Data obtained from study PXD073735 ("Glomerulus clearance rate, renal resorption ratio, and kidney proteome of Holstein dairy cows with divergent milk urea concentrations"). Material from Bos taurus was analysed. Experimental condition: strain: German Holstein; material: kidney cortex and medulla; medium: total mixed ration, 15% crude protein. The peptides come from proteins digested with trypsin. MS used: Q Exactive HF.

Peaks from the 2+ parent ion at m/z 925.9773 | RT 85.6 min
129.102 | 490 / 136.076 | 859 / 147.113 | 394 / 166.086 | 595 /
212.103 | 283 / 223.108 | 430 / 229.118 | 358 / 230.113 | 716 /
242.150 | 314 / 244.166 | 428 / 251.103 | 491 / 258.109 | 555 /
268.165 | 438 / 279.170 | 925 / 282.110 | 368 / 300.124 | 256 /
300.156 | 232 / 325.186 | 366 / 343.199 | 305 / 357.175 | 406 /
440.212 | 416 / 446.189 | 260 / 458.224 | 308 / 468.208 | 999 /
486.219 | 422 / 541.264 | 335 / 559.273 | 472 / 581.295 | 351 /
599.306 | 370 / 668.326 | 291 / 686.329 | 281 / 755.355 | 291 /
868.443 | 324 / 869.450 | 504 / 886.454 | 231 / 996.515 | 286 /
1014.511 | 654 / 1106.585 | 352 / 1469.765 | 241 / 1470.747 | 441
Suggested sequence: EGALDLSSLGAIDTTQLF
Match confidence: 0.90
Modifications: none | Molecular formula: C81H131N19O30 | Error: +4.9 ppm | Share of listed intensity explained: 54% | Backbone bonds with an ion: 7 of 17 | Measured neutral mass: 1849.940 Da | Specificity: one end was not made by the enzyme
Labelled peaks:
129.102 | 490 = none / 136.076 | 859 = none / 147.113 | 394 = none / 166.086 | 595 = y1 /
212.103 | 283 = none / 223.108 | 430 = none / 229.118 | 358 = internal LD / 230.113 | 716 = a3 /
242.150 | 314 = internal QL / 244.166 | 428 = none / 251.103 | 491 = none / 258.109 | 555 = b3 /
268.165 | 438 = none / 279.170 | 925 = y2 / 282.110 | 368 = none / 300.124 | 256 = none /
300.156 | 232 = internal ALD / 325.186 | 366 = internal TQL-H2O / 343.199 | 305 = internal TQL / 357.175 | 406 = internal GALD /
440.212 | 416 = none / 446.189 | 260 = internal DTTQ / 458.224 | 308 = a5 / 468.208 | 999 = b5-H2O /
486.219 | 422 = b5 / 541.264 | 335 = none / 559.273 | 472 = none / 581.295 | 351 = b6-H2O /
599.306 | 370 = b6 / 668.326 | 291 = b7-H2O / 686.329 | 281 = none / 755.355 | 291 = b8-H2O /
868.443 | 324 = b9-H2O / 869.450 | 504 = none / 886.454 | 231 = b9 / 996.515 | 286 = none /
1014.511 | 654 = b11 / 1106.585 | 352 = none / 1469.765 | 241 = none / 1470.747 | 441 = none